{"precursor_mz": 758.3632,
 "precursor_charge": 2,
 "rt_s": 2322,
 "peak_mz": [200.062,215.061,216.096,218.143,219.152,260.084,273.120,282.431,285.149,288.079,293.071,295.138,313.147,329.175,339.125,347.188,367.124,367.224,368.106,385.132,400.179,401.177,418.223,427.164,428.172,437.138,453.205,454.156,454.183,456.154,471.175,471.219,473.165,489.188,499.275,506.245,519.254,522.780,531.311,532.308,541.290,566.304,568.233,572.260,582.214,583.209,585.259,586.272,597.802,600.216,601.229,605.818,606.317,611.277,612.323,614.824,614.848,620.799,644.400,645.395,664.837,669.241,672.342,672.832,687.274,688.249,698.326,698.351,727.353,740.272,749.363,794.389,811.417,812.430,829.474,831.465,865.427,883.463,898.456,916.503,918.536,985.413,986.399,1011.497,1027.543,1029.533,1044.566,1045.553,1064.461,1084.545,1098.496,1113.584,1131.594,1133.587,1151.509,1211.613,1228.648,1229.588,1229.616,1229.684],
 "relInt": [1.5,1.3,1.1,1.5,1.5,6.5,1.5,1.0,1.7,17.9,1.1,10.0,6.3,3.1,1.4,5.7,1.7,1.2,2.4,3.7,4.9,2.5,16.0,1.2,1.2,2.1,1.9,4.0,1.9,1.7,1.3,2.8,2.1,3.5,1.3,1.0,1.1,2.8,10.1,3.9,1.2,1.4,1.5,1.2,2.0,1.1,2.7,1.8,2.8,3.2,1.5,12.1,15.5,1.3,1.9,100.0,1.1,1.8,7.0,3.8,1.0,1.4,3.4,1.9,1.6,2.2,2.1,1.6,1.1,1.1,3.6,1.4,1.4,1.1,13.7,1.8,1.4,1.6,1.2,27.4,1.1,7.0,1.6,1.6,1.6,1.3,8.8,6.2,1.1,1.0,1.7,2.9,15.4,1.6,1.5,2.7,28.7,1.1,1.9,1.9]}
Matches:
  (cam)-DDPSQSANLLAEAK [0.75]
  D(cam)DPSQSANLLAEAK [0.10]
  DD(cam)PSQSANLLAEAK [0.05]
Source protein: Immunoglobulin G-binding protein A (spa, P38507); Protein's organism: Staphylococcus aureus
Explained peaks, assuming the first:
347.188 → y3
418.223 → y4
531.311 → y5
644.400 → y6
829.474 → y8
916.503 → y9
1044.566 → y10
522.780 → y10^2+
1131.594 → y11
566.304 → y11^2+
1228.648 → y12
614.824 → y12^2+
672.342 → y13^2+
288.079 → b2
385.132 → b3
600.216 → b5
985.413 → b9
1098.496 → b10
329.175 → y3-18
812.430 → y8-17
1027.543 → y10-17
1113.584 → y11-18
1211.613 → y12-17
605.818 → y12-18^2+
606.317 → y12-17^2+
367.124 → b3-18
454.156 → b4-18
582.214 → b5-18
583.209 → b5-17
669.241 → b6-18
740.272 → b7-18
1151.509 → b11-18
260.084 → a2
749.363 → parent-18^2+
216.096 → internal SQ
295.138 → internal PSQ-18
313.147 → internal PSQ
400.179 → internal PSQS
401.177 → internal QSAN
428.172 → internal DPSQ
471.219 → internal PSQSA
585.259 → internal PSQSAN

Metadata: Species sampled: Homo sapiens. Sample details: strain: FreeStyle 293-F; material: cells; treatment: GIP (1-42); dose: 1 µM; time: 10 min. Enzymatic digestion was performed using trypsin.